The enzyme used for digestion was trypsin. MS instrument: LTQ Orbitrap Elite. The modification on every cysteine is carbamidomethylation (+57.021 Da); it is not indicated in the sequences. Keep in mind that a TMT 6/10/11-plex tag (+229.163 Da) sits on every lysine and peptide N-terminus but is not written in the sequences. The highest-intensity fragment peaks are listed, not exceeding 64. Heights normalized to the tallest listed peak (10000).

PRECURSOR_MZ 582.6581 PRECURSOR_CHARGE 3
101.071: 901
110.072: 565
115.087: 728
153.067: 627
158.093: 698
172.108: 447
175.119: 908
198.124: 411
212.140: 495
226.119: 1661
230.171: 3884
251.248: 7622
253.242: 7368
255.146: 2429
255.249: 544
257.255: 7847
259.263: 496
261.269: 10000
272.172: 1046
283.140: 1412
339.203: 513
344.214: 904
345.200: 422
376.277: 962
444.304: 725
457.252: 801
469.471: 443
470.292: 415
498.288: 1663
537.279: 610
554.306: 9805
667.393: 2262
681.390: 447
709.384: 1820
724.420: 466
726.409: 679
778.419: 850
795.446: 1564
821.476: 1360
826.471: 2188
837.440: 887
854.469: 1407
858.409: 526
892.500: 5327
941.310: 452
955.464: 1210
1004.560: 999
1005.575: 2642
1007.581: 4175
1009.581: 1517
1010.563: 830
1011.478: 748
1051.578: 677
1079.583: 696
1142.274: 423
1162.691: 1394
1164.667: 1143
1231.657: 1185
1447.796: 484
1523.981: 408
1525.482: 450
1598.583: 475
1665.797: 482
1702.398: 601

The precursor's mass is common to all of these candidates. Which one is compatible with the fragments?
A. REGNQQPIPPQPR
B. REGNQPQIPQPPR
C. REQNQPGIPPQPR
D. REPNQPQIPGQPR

Answer: D

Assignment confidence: 99%
Annotation: y1+ at 175.12 | y2+ at 272.17 | y4+ at 457.25 | y5+ at 554.31 | y6+ at 667.39 | y7+ at 795.45 | y8+ at 892.50 | y11+ at 1231.66 | b4+ at 726.41 | b5+ at 854.47 | b7+ at 1079.58 | y1-NH3+ at 158.09 | y2-NH3+ at 255.15 | y5-NH3+ at 537.28 | y7-NH3+ at 778.42 | b2-NH3+ at 498.29 | b4-NH3+ at 709.38 | b5-NH3+ at 837.44 | a5+ at 826.47 | int PGQ at 283.14 | int PQI at 339.20 | Imm-Q at 101.07 | intact tag at 230.17